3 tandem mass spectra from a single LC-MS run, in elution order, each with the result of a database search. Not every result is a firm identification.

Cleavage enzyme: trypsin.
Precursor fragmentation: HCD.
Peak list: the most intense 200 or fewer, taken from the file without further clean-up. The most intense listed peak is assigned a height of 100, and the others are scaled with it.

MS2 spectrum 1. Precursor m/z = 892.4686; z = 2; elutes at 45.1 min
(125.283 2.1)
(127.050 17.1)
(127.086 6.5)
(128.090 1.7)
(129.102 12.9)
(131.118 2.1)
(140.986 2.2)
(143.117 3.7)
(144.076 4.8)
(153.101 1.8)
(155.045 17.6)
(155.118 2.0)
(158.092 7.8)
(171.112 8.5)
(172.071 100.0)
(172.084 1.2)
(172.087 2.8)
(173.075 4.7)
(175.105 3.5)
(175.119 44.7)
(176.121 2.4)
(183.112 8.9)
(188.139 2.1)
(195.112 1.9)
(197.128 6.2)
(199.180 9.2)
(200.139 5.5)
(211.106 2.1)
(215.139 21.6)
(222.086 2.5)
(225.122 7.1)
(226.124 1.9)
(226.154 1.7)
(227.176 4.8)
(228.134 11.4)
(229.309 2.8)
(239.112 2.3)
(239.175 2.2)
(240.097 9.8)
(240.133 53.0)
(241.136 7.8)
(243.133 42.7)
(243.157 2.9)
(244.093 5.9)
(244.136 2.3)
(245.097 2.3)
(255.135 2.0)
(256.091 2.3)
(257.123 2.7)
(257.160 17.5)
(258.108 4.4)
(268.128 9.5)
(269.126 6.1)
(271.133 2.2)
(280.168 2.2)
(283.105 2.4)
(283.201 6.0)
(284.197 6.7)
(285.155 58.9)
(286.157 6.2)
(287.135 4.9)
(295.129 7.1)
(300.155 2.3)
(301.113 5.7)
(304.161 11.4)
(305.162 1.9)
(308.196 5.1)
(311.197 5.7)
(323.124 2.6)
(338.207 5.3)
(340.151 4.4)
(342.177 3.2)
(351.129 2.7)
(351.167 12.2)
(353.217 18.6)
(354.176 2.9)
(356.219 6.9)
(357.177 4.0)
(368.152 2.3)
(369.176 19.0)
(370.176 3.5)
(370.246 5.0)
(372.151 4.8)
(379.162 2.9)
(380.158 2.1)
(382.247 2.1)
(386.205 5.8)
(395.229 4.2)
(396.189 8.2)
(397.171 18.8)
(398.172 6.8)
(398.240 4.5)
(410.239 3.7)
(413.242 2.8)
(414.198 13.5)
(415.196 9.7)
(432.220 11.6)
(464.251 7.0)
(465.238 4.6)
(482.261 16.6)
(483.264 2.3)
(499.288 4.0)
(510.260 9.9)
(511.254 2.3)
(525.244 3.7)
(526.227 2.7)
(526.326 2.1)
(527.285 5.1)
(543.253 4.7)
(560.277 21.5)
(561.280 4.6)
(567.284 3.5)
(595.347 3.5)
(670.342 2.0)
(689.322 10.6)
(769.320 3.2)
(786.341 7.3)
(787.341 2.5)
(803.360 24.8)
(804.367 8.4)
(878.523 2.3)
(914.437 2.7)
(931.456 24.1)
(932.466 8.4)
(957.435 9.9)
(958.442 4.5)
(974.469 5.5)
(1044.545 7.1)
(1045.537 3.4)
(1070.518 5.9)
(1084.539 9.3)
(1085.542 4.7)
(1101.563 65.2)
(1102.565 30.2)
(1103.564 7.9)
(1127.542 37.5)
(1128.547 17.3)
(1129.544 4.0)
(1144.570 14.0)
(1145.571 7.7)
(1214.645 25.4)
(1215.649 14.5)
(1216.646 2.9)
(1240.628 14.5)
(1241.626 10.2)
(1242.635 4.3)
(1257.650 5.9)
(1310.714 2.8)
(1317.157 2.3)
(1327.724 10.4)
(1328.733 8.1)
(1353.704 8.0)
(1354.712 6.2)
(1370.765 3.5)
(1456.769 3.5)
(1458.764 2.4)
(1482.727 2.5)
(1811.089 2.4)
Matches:
  GNLELLGLK(+43.01)NEQQER: very low
Peak annotations:
| m/z | ion |
|---|---|
| 172.071 | b2 |
| 285.155 | b3 |
| 175.119 | y1 |
| 243.133 | int(LE) |
| 1127.542 | y9-NH3 |
| 803.360 | y6 |
| 215.139 | int(LE-CO) |
| 560.277 | y4 |
| 397.171 | b4-NH3 |
| 155.045 | b2-NH3 |
| 257.160 | a3 |
| 1128.547 | y9-NH3 13C |
| 1240.628 | y10-NH3 |
| 1144.570 | y9 |
| 414.198 | b4 |
| 432.220 | y3 |
| 228.134 | int(NL) |
| 304.161 | y2 |
| 689.322 | y5 |
| 1241.626 | y10-NH3 13C |
| 510.260 | b5-NH3 |
| 957.435 | y7-NH3 |
| 240.097 | int(EQ-H2O) |
| 415.196 | y3-NH3 |
| 268.128 | b3-NH3 |
| 199.180 | int(LL-CO) |
| 171.112 | int(LG) |
| 804.367 | y6 13C |
| 396.189 | b4-H2O |
| 1353.704 | y11-NH3 |
| 158.092 | y1-NH3 |
| 1145.571 | y9 13C |
| 786.341 | y6-NH3 |
| 225.122 | int(LE-H2O) |
| 356.219 | int(LEL) |
| 398.172 | b4-NH3 13C |
| 284.197 | int(LLG) |
| 286.157 | b3 13C |
| 1354.712 | y11-NH3 13C |
| 1257.650 | y10 |
| 244.093 | int(NE) |
| 1070.518 | y8-NH3 |
| 386.205 | a4 |
| 974.469 | y7 |
| 200.139 | int(NL-CO) |
| 338.207 | int(LEL-H2O) |
| 527.285 | b5 |
| 287.135 | y2-NH3 |
| 372.151 | int(NEQ) |
| 144.076 | a2 |
| 227.176 | int(LL) |
| 173.075 | b2 13C |
| 543.253 | y4-NH3 |
| 561.280 | y4 13C |
| 958.442 | y7-NH3 13C |
| 258.108 | int(EQ) |
| 1242.635 | y10-NH3 13C2 |
| 1129.544 | y9-NH3 13C2 |
| 357.177 | int(NLE) |
| 499.288 | a5 |
| 143.117 | int(LG-CO) |
| 257.123 | int(QQ) |
| 787.341 | y6-NH3 13C |
| 176.121 | y1 13C |
| 245.097 | int(NE) 13C |
| 244.136 | int(LE) 13C |
| 305.162 | y2 13C |
| 226.124 | int(LE-H2O) 13C |

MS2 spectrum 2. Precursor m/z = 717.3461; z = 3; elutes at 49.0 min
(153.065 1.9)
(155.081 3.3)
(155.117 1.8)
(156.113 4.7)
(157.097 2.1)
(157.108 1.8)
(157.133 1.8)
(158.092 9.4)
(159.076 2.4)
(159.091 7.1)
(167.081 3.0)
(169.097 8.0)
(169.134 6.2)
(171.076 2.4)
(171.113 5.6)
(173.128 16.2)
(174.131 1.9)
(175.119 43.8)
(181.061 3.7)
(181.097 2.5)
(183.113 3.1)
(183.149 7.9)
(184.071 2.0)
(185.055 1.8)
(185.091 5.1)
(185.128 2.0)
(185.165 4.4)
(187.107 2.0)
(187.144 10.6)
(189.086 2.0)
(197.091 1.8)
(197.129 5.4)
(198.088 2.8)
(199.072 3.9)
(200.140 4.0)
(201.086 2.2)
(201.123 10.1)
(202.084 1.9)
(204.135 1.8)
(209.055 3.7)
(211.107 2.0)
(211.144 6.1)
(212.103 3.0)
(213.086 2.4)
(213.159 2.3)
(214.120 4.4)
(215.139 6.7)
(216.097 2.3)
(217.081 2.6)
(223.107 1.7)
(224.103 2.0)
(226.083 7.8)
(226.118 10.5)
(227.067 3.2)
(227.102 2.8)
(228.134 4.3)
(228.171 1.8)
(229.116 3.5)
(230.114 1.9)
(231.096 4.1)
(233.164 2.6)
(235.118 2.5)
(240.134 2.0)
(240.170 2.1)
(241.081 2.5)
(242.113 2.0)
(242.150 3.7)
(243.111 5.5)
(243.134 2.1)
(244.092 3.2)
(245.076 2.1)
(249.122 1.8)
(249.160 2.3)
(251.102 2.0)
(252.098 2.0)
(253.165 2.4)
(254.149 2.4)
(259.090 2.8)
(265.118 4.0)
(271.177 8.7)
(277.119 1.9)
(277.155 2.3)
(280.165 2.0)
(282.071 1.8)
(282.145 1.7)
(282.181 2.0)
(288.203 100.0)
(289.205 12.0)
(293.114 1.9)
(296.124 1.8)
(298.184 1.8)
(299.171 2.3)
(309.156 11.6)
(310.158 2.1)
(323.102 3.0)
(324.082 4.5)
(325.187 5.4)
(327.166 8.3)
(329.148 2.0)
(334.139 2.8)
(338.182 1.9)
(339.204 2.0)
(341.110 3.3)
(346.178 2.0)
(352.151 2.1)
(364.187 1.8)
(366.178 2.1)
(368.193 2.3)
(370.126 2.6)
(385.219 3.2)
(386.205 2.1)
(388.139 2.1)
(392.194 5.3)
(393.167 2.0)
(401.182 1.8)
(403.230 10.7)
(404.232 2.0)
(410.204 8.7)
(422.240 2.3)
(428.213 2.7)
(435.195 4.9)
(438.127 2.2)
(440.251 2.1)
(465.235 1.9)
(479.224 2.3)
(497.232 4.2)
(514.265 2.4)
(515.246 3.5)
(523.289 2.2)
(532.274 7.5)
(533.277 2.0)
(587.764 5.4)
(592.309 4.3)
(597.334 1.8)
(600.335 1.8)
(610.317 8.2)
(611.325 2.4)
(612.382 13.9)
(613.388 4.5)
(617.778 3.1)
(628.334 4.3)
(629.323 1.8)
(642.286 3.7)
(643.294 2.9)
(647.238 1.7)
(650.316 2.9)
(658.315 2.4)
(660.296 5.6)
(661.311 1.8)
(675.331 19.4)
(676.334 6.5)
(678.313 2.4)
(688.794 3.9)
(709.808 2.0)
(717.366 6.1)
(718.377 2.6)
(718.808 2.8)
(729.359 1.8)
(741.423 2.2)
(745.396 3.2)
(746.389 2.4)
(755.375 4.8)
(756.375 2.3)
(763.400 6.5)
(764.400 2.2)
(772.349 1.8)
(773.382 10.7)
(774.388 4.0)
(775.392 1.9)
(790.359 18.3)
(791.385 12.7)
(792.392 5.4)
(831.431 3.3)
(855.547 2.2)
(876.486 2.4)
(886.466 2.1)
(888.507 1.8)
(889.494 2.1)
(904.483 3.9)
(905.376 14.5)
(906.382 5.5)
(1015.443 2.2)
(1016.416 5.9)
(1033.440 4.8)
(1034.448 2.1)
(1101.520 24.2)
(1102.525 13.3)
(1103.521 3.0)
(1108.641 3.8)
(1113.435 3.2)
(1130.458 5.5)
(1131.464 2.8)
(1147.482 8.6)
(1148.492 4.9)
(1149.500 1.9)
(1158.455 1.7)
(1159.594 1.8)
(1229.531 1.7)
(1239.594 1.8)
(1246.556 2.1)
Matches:
  IPAGTTSYLVNQDDE(+14.02)EDLR: low
  LPAGTTSYLVNQDDE(+14.02)EDLR: low
I/L variants: identical fragment masses.
Peak annotations (top candidate):
| m/z | ion |
|---|---|
| 288.203 | y2 |
| 175.119 | y1 |
| 675.331 | y5 |
| 790.359 | y6 |
| 905.376 | y7 |
| 791.385 | b8 |
| 289.205 | y2 13C |
| 773.382 | b8-H2O |
| 403.230 | y3 |
| 226.118 | int(PAG) |
| 201.123 | int(DL-CO) |
| 158.092 | y1-NH3 |
| 271.177 | y2-NH3 |
| 1147.482 | y9 |
| 327.166 | int(PAGT) |
| 610.317 | b7-H2O |
| 169.097 | int(PA) |
| 183.149 | a2 |
| 532.274 | y4 |
| 763.400 | a8 |
| 676.334 | y5 13C |
| 211.144 | b2 |
| 1016.416 | y8-NH3 |
| 243.111 | int(NQ) |
| 1130.458 | y9-NH3 |
| 906.382 | y7 13C |
| 792.392 | b8 13C |
| 1148.492 | y9 13C |
| 1033.440 | y8 |
| 185.165 | int(LV-CO) |
| 214.120 | int(VN) |
| 628.334 | b7 |
| 774.388 | b8-H2O 13C |
| 904.483 | b9 |
| 515.246 | y4-NH3 |
| 229.116 | int(DL) |
| 385.219 | y3-H2O |
| 244.092 | int(QD) |
| 227.067 | int(ED-H2O) |
| 212.103 | int(AGT-H2O) |
| 334.139 | int(TSY-H2O) |
| 1131.464 | y9-NH3 13C |
| 428.213 | int(PAGTT) |
| 217.081 | int(ED-CO) |
| 611.325 | b7-H2O 13C |
| 159.076 | int(GT) |
| 876.486 | a9 |
| 171.076 | int(TS-H2O) |
| 514.265 | y4-H2O |
| 277.155 | int(YL) |
| 249.160 | int(YL-CO) |
| 213.159 | int(LV) |
| 422.240 | b5-H2O |
| 216.097 | int(QD-CO) |
| 764.400 | a8 13C |
| 1015.443 | y8-H2O |
| 523.289 | b6-H2O |
| 245.076 | int(ED) |
| 440.251 | b5 |
| 386.205 | y3-NH3 |
| 352.151 | int(TSY) |
| 1246.556 | y10 |
| 1034.448 | y8 13C |
| 886.466 | b9-H2O |
| 404.232 | y3 13C |
| 282.181 | b3 |
| 533.277 | y4 13C |
| 251.102 | int(SY) |
| 339.204 | b4 |
| 189.086 | int(TS) |
| 346.178 | int(SYL-H2O) |
| 465.235 | int(TSYL) |
| 1149.500 | y9 13C2 |
| 230.114 | int(AGT) |
| 775.392 | b8-H2O 13C2 |
| 600.335 | a7 |
| 157.108 | y1-H2O |
| 364.187 | int(SYL) |
| 772.349 | y6-H2O |
| 1229.531 | y10-NH3 |
| 223.107 | int(SY-CO) |

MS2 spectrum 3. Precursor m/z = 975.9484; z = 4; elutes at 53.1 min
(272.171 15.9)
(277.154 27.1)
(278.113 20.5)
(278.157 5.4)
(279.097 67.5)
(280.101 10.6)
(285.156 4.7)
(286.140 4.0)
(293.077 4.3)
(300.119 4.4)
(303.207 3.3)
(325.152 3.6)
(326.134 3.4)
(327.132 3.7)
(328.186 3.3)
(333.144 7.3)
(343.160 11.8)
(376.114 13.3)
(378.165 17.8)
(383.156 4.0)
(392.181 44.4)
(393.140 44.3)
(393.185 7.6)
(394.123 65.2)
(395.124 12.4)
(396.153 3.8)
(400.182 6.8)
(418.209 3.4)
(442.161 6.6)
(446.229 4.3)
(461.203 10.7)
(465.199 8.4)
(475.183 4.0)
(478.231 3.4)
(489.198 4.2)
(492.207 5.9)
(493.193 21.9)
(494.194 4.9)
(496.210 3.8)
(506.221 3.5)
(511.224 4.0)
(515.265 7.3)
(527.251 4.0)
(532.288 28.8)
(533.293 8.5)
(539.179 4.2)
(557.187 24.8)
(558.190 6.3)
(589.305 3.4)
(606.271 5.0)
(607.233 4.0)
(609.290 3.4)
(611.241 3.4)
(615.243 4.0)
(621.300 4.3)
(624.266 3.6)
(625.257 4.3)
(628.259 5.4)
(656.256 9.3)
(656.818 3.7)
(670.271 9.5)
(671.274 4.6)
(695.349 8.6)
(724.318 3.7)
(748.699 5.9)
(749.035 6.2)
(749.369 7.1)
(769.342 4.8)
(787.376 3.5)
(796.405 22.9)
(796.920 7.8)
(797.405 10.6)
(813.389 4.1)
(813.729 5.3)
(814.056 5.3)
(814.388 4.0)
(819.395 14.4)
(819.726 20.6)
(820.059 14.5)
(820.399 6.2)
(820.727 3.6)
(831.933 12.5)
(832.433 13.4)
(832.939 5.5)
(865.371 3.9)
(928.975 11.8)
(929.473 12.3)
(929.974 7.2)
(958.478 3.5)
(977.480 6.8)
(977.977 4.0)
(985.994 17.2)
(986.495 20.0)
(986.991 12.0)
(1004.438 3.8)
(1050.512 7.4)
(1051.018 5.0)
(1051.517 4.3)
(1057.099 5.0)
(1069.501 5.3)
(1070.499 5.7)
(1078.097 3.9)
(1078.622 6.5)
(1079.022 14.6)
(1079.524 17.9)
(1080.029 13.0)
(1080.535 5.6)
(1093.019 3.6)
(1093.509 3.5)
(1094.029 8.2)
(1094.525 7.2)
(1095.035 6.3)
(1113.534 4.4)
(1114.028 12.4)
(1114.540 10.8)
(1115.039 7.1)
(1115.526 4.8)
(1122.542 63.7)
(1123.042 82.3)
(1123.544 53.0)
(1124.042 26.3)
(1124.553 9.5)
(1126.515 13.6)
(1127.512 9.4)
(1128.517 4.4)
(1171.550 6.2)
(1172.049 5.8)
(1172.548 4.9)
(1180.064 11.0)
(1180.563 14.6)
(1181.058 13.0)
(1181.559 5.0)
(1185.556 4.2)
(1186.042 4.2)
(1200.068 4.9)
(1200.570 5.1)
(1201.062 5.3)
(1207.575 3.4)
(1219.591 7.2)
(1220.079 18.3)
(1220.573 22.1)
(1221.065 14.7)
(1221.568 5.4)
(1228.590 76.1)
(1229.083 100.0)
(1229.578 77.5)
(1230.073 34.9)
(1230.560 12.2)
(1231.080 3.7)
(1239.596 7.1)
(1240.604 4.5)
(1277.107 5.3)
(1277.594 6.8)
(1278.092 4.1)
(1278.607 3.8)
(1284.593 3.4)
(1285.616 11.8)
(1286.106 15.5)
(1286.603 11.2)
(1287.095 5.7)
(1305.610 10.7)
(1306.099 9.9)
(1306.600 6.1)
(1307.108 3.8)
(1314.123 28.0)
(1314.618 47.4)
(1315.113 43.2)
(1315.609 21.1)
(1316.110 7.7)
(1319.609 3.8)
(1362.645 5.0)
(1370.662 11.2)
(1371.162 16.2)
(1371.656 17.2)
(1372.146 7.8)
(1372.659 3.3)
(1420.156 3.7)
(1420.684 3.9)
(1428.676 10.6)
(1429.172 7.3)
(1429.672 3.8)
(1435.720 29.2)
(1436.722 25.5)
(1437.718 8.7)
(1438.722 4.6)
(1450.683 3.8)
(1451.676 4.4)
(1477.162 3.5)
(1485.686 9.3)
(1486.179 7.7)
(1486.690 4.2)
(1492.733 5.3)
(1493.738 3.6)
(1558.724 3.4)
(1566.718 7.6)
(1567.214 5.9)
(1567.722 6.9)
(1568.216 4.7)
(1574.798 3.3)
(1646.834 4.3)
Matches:
  IYDYDVYNDLGNPDSGENH(+57.02)ARPVLGGSETYPYPR: high
Peak annotations:
| m/z | ion |
|---|---|
| 1229.083 | y22 2+ 13C |
| 1123.042 | y20 2+ 13C |
| 1229.578 | y22 2+ 13C2 |
| 1228.590 | y22 2+ |
| 279.097 | int(YD) |
| 394.123 | int(DYD) |
| 1122.542 | y20 2+ |
| 1123.544 | y20 2+ 13C2 |
| 1314.618 | y24 2+ 13C |
| 392.181 | b3 |
| 393.140 | int(YND) |
| 1315.113 | y24 2+ 13C2 |
| 1230.073 | y22 2+ 13C3 |
| 1435.720 | y13 |
| 532.288 | y4 |
| 1314.123 | y24 2+ |
| 277.154 | b2 |
| 1124.042 | y20 2+ 13C3 |
| 1436.722 | y13 13C |
| 557.187 | int(YDYD) |
| 796.405 | y6 |
| 1220.573 | y22-NH3 2+ 13C |
| 493.193 | int(DYDV) |
| 1315.609 | y24 2+ 13C3 |
| 819.726 | y22 3+ 13C |
| 278.113 | int(YN) |
| 986.495 | y17 2+ 13C |
| 1220.079 | y22-NH3 2+ |
| 1079.524 | y19 2+ 13C |
| 378.165 | int(YDV) |
| 1371.656 | y25 2+ 13C2 |
| 985.994 | y17 2+ |
| 1371.162 | y25 2+ 13C |
| 272.171 | y2 |
| 1286.106 | y23 2+ 13C |
| 1221.065 | y22-NH3 2+ 13C2 |
| 1180.563 | y21 2+ 13C |
| 1079.022 | y19 2+ |
| 820.059 | y22 3+ 13C2 |
| 819.395 | y22 3+ |
| 1126.515 | y10 |
| 832.433 | y15 2+ 13C |
| 1181.058 | y21 2+ 13C2 |
| 1080.029 | y19 2+ 13C2 |
| 831.933 | y15 2+ |
| 395.124 | int(DYD) 13C |
| 1114.028 | y20-NH3 2+ |
| 929.473 | y16 2+ 13C |
| 986.991 | y17 2+ 13C2 |
| 928.975 | y16 2+ |
| 1285.616 | y23 2+ |
| 343.160 | int(NDL) |
| 1286.603 | y23 2+ 13C2 |
| 1370.662 | y25 2+ |
| 1180.064 | y21 2+ |
| 1305.610 | y24-NH3 2+ |
| 280.101 | int(YD) 13C |
| 797.405 | y6 13C |
| 670.271 | b5 |
| 1127.512 | y10 13C |
| 1437.718 | y13 13C2 |
| 695.349 | y5 |
| 533.293 | y4 13C |
| 1372.146 | y25 2+ 13C3 |
| 393.185 | b3 13C |
| 1566.718 | y28 2+ |
| 1050.512 | y18 2+ |
| 515.265 | y4-NH3 |
| 929.974 | y16 2+ 13C2 |
| 1219.591 | y22-H2O 2+ |
| 1239.596 | y11 |
| 749.369 | y20 3+ 13C2 |
| 1567.722 | y28 2+ 13C2 |
| 400.182 | int(NDLG) |
| 442.161 | int(YDY) |
| 558.190 | int(YDYD) 13C |
| 820.399 | y22 3+ 13C3 |
| 749.035 | y20 3+ 13C |
| 1171.550 | y21-NH3 2+ |
| 492.207 | int(DVYN) |
| 748.699 | y20 3+ |
| 1567.214 | y28 2+ 13C |
| 1172.049 | y21-NH3 2+ 13C |
| 1287.095 | y23 2+ 13C3 |
| 1070.499 | y19-NH3 2+ |
| 1080.535 | y19 2+ 13C3 |
| 832.939 | y15 2+ 13C2 |
| 278.157 | b2 13C |
| 1221.568 | y22-NH3 2+ 13C3 |
| 1277.107 | y23-NH3 2+ |
| 1069.501 | y9 |
| 1181.559 | y21 2+ 13C3 |
| 1051.018 | y18 2+ 13C |
| 1172.548 | y21-NH3 2+ 13C2 |
| 494.194 | int(DYDV) 13C |
| 769.342 | b6 |
| 1568.216 | y28 2+ 13C3 |
| 285.156 | int(LGN) |
| 671.274 | b5 13C |
| 1438.722 | y13 13C3 |
| 1240.604 | y11 13C |
| 1113.534 | y20-H2O 2+ |
| 1128.517 | y10 13C2 |
| 300.119 | int(PDS) |
| 1051.517 | y18 2+ 13C2 |
| 286.140 | int(DLG) |
| 327.132 | int(NPD) |
| 506.221 | int(YNDL) |
| 418.209 | y3-NH3 |
| 1574.798 | y14-NH3 |